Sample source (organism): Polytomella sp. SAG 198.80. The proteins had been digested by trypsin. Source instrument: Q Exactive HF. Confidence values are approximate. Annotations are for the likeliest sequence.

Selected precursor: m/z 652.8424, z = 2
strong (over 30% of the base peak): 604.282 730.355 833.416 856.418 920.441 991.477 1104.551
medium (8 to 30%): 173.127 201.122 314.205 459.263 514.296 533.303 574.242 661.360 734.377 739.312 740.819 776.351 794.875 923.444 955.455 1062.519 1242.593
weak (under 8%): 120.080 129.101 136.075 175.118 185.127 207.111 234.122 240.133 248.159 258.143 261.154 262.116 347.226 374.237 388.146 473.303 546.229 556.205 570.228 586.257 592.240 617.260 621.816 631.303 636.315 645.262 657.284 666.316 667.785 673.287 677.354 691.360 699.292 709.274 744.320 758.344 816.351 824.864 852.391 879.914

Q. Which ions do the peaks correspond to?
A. 248.159: y2, 347.226: y3, 533.303: y4, 661.360: y5, 833.416: y7, 920.441: y8, 991.477: y9, 1104.551: y10, 201.122: b2, 314.205: b3, 129.101: y1-H2O, 173.127: a2, 185.127: internal LA, 388.146: internal SGDQ

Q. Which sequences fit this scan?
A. SLLASGDQWVTK (very strong)

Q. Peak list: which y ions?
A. y2, y3, y4, y5, y7, y8, y9 and y10.